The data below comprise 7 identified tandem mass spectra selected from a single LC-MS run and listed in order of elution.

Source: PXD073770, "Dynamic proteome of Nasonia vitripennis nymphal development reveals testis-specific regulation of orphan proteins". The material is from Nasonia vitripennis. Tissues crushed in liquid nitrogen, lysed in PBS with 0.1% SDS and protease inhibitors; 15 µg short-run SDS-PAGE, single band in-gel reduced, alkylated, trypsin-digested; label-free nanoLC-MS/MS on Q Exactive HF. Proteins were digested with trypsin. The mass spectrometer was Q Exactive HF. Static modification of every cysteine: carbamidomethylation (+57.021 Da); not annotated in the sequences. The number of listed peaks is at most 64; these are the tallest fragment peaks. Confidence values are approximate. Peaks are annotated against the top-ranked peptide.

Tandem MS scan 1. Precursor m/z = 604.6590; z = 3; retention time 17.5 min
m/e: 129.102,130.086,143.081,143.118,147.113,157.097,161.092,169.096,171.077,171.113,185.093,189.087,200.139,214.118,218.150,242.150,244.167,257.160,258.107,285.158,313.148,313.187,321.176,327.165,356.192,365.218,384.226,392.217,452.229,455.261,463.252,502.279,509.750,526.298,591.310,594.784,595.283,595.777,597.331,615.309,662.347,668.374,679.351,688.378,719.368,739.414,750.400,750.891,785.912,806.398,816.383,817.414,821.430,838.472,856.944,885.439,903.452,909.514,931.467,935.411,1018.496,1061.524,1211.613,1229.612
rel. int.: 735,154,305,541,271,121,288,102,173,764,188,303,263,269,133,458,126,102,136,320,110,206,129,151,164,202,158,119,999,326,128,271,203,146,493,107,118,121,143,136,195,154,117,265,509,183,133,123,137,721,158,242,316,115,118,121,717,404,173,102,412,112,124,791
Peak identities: y_1 at 147.113 | y_3 at 321.176 | y_3^2+ at 161.092 | y_4 at 392.217 | y_5 at 463.252 | y_7 at 591.310 | y_8 at 662.347 | y_9 at 719.368 | y_10 at 806.398 | y_11 at 903.452 | y_11^2+ at 452.229 | y_13 at 1061.524 | y_15 at 1229.612 | y_15^2+ at 615.309 | y_16^2+ at 679.351 | y_18^2+ at 750.400 | y_19^2+ at 785.912 | y_20^2+ at 821.430 | y_21^2+ at 856.944 | b_2 at 171.113 | b_3 at 242.150 | b_4 at 313.187 | b_5 at 384.226 | b_6 at 455.261 | b_10 at 838.472 | b_11 at 909.514 | y_1-18 at 129.102 | y_1-17 at 130.086 | y_11-18 at 885.439 | a_2 at 143.118 | internal AA at 143.081 | internal PS-28 at 157.097 | internal PA at 169.096 | internal PS at 185.093 | internal AK at 200.139 | internal AAA at 214.118 | internal AAAA at 285.158 | internal APSG at 313.148 | internal PASA at 327.165
Best match: VAAAAAKPASAPSGAGAAASSK
Confidence: high, 99%
Calculated monoisotopic mass: 1810.9537 Da | Intensity explained: 74% | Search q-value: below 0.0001 | Protein match: 28S ribosomal protein S36, mitochondrial (100117455, A0A7M7GAC0) | Protein's organism: Nasonia vitripennis | Measured neutral mass: 1810.955 Da
Probable co-eluting peptide: STSNESVHFAK (2+, m/z 603.79): b_2 at 189.087 | y_2 at 218.150 | y_3 at 365.218 | y_4 at 502.279 | y_6 at 688.378 | y_7 at 817.414 | y_8 at 931.467 | y_9 at 1018.496

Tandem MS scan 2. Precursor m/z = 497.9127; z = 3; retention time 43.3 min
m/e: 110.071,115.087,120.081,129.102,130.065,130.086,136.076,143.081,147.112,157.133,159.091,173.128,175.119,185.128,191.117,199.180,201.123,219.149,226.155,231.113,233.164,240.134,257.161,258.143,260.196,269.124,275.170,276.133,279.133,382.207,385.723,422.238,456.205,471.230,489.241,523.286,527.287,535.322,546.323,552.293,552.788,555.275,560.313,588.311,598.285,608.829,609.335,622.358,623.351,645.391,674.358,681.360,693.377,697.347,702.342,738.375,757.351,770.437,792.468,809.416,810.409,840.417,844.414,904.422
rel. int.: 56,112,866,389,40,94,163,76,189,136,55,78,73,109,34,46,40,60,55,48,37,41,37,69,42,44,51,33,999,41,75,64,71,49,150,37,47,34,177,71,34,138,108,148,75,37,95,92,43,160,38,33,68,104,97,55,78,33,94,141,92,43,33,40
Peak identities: y_1 at 147.112 | y_2 at 275.170 | y_4 at 523.286 | y_6 at 757.351 | y_7 at 904.422 | b_5 at 489.241 | b_6 at 588.311 | y_1-18 at 129.102 | y_1-17 at 130.086 | y_2-18 at 257.161 | y_2-17 at 258.143 | b_5-18 at 471.230 | a_6 at 560.313 | immonium F at 120.081
Best match: RTGSSVFSM(ox)FTQK
Confidence: high, 98%
Calculated monoisotopic mass: 1490.7188 Da | Intensity explained: 34% | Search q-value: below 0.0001 | Protein match: EF-hand domain-containing protein (100115182, K7IPE2) | Protein's organism: Nasonia vitripennis | Measured neutral mass: 1490.716 Da
Probable co-eluting peptide: AAPKDDVFVNATIK (3+, m/z 496.94): b_2 at 143.081 | b_3 at 240.134 | y_2 at 260.196 | y_5 at 546.323 | b_6 at 598.285 | y_6 at 645.391 | b_7 at 697.347 | b_8 at 844.414

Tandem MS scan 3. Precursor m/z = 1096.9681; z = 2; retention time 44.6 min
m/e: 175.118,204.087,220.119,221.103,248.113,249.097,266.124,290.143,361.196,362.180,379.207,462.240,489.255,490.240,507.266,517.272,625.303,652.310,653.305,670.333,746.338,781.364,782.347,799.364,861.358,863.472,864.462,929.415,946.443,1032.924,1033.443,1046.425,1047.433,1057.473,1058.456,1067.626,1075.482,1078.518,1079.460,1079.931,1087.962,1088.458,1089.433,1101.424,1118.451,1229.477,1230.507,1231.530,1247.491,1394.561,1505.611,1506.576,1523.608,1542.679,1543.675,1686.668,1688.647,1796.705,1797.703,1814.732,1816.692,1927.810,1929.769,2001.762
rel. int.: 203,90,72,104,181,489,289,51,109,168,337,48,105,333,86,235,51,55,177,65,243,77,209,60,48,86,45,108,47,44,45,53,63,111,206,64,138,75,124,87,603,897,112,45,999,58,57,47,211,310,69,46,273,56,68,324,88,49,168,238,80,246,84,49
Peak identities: y_1 at 175.118 | y_2 at 290.143 | y_4 at 517.272 | y_6 at 746.338 | y_7 at 861.358 | y_9 at 1118.451 | y_10 at 1247.491 | y_11 at 1394.561 | y_12 at 1523.608 | y_13 at 1686.668 | y_14 at 1814.732 | y_15 at 1927.810 | b_2 at 266.124 | b_3 at 379.207 | b_4 at 507.266 | b_5 at 670.333 | b_6 at 799.364 | b_7 at 946.443 | b_8 at 1075.482 | y_9-17 at 1101.424 | y_10-18 at 1229.477 | y_12-17 at 1506.576 | y_14-18 at 1796.705 | y_14-17 at 1797.703 | b_2-18 at 248.113 | b_2-17 at 249.097 | b_3-18 at 361.196 | b_3-17 at 362.180 | b_4-18 at 489.255 | b_4-17 at 490.240 | b_5-17 at 653.305 | b_6-18 at 781.364 | b_6-17 at 782.347 | b_7-17 at 929.415 | b_8-18 at 1057.473 | b_8-17 at 1058.456 | precursor-18^2+ at 1087.962 | precursor-17^2+ at 1088.458
Best match: QHIQYEFEPCDNDQVDR
Confidence: high, 99%
Calculated monoisotopic mass: 2191.9229 Da | Intensity explained: 82% | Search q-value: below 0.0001 | Measured neutral mass: 2191.922 Da

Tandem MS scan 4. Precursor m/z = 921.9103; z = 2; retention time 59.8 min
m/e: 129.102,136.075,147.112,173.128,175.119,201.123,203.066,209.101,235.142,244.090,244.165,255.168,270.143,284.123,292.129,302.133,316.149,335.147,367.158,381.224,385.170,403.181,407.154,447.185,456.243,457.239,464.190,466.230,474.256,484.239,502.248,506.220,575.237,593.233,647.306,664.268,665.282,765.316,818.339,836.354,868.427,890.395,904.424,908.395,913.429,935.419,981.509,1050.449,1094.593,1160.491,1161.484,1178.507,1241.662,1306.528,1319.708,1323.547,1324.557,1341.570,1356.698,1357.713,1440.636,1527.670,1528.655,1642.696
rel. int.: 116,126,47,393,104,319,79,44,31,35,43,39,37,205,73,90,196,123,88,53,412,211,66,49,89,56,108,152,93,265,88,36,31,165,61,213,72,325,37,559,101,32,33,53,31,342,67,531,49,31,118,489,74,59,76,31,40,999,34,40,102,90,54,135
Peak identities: y_1 at 175.119 | y_2 at 335.147 | y_3 at 464.190 | y_4 at 593.233 | y_5 at 664.268 | y_6 at 765.316 | y_7 at 836.354 | y_8 at 935.419 | y_9 at 1050.449 | y_10 at 1178.507 | y_11 at 1341.570 | y_12 at 1440.636 | y_13 at 1527.670 | y_14 at 1642.696 | b_2 at 201.123 | b_3 at 316.149 | b_4 at 403.181 | b_5 at 502.248 | b_8 at 908.395 | y_7-18 at 818.339 | y_10-18 at 1160.491 | y_10-17 at 1161.484 | y_11-18 at 1323.547 | b_4-18 at 385.170 | b_5-18 at 484.239 | b_6-18 at 647.306 | a_2 at 173.128 | a_5 at 474.256 | internal DS at 203.066 | internal QD at 244.090 | internal VDS-18 at 284.123 | internal YQ at 292.129 | internal VDS at 302.133 | internal YQD at 407.154 | internal VYQD at 506.220 | immonium Y at 136.075 | y_11-18 M+1 at 1324.557
Best match: TVDSVYQDVATAEECR
Confidence: high, 99%
Calculated monoisotopic mass: 1841.8102 Da | Intensity explained: 82% | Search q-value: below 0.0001 | Protein match: Uncharacterized protein (A0A7M7QY84) | Protein's organism: Nasonia vitripennis | Measured neutral mass: 1841.806 Da

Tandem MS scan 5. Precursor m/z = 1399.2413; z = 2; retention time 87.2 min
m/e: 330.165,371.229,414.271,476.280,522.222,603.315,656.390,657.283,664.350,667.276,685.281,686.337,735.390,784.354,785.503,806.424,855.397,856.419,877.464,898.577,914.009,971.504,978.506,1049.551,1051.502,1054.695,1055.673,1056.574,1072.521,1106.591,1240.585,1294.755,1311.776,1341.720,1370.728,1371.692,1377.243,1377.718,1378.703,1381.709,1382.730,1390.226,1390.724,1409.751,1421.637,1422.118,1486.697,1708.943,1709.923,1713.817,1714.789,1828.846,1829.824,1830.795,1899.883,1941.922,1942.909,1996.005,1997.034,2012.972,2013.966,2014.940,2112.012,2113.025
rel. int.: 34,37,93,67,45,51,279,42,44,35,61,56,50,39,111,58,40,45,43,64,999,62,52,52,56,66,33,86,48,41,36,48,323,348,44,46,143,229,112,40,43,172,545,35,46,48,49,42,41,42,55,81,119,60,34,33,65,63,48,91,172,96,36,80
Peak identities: y_4 at 476.280 | y_7 at 785.503 | y_8 at 898.577 | y_11 at 1311.776 | y_15^2+ at 914.009 | y_16^2+ at 971.504 | y_18^2+ at 1056.574 | y_23^2+ at 1341.720 | b_3 at 330.165 | b_6 at 686.337 | b_10 at 1072.521 | b_12 at 1371.692 | b_13 at 1486.697 | b_16 at 1899.883 | b_17 at 2012.972 | y_11-17 at 1294.755 | y_12-17 at 1409.751 | y_14-17 at 1708.943 | b_11-18 at 1240.585 | b_17-17 at 1996.005 | precursor-18^2+ at 1390.226 | precursor-17^2+ at 1390.724 | b_17 M+1 at 2013.966
Best match: DLTINEVADTWIDQERLPLVTVTR
Confidence: fairly high, 90%
Calculated monoisotopic mass: 2796.4658 Da | Intensity explained: 56% | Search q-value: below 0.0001 | Measured neutral mass: 2796.468 Da

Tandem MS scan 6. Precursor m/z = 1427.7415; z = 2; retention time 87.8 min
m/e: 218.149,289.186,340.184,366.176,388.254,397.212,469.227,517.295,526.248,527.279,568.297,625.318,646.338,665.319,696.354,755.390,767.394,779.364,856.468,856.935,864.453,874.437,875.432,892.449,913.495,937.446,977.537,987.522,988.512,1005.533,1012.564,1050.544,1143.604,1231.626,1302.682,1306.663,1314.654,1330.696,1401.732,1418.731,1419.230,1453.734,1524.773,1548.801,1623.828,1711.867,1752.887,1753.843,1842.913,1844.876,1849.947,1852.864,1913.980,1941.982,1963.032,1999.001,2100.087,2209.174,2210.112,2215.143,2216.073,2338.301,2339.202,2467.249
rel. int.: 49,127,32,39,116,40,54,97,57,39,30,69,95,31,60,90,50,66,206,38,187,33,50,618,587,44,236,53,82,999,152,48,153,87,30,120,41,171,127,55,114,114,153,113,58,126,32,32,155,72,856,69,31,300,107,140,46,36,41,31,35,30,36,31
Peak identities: y_2 at 218.149 | y_3 at 289.186 | y_4 at 388.254 | y_5 at 517.295 | y_6 at 646.338 | y_8 at 856.468 | y_9 at 913.495 | y_10 at 1012.564 | y_11 at 1143.604 | y_12 at 1306.663 | y_13 at 1453.734 | y_14 at 1524.773 | y_15 at 1623.828 | y_16 at 1752.887 | y_17 at 1849.947 | y_18 at 1963.032 | y_19 at 2100.087 | y_19^2+ at 1050.544 | y_24^2+ at 1314.654 | b_5 at 527.279 | b_7 at 755.390 | b_8 at 892.449 | b_9 at 1005.533 | b_11 at 1231.626 | b_12 at 1330.696 | b_13 at 1401.732 | b_14 at 1548.801 | b_15 at 1711.867 | b_16 at 1842.913 | b_17 at 1941.982 | b_18 at 1999.001 | b_8-18 at 874.437 | b_8-17 at 875.432 | b_9-18 at 987.522 | b_9-17 at 988.512 | a_8 at 864.453 | a_9 at 977.537 | a_17 at 1913.980 | precursor-18^2+ at 1418.731 | precursor-17^2+ at 1419.230 | internal LPE at 340.184 | internal LDH at 366.176 | internal PIEE at 469.227 | internal PIEEV at 568.297
Best match: ILNGELDHLPEVAFYMVGPIEEVAAK
Confidence: high, 99%
Calculated monoisotopic mass: 2853.4623 Da | Intensity explained: 89% | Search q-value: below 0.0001 | Protein match: ATP synthase subunit beta (A0A7M6UFJ1) | Protein's organism: Nasonia vitripennis | Measured neutral mass: 2853.468 Da

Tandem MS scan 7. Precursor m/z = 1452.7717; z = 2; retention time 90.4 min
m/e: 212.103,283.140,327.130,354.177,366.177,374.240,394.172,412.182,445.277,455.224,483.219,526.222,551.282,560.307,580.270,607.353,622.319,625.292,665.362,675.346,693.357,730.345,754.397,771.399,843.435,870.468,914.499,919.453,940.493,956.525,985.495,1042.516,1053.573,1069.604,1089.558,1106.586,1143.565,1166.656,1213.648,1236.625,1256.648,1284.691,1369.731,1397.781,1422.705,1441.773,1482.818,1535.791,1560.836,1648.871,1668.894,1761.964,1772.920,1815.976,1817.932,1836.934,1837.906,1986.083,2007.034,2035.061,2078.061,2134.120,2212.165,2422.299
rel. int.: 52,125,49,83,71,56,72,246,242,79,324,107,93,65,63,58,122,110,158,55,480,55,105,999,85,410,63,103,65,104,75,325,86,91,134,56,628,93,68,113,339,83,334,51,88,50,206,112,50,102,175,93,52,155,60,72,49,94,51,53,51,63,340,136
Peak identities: y_3 at 374.240 | y_4 at 445.277 | y_5 at 560.307 | y_7 at 771.399 | y_8 at 870.468 | y_9 at 985.495 | y_10 at 1042.516 | y_11 at 1143.565 | y_12 at 1256.648 | y_13 at 1369.731 | y_14 at 1482.818 | y_15 at 1668.894 | y_16 at 1815.976 | y_18 at 1986.083 | y_20 at 2212.165 | y_20^2+ at 1106.586 | y_22 at 2422.299 | b_4 at 283.140 | b_5 at 354.177 | b_6 at 483.219 | b_7 at 580.270 | b_8 at 693.357 | b_10 at 919.453 | b_12 at 1089.558 | b_13 at 1236.625 | b_14 at 1422.705 | b_15 at 1535.791 | b_16 at 1648.871 | b_17 at 1761.964 | b_20 at 2035.061 | b_21 at 2134.120 | b_8-18 at 675.346 | a_6 at 455.224 | a_8 at 665.362 | internal PN at 212.103 | internal PND at 327.130 | internal PGGAE at 412.182 | internal PNDAQ at 526.222 | internal PNDAQV at 625.292
Best match: APGGAEPLPEGLFWLLITGDVPNDAQVK
Confidence: fairly high, 90%
Calculated monoisotopic mass: 2903.5069 Da | Intensity explained: 81% | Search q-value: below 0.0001 | Measured neutral mass: 2903.529 Da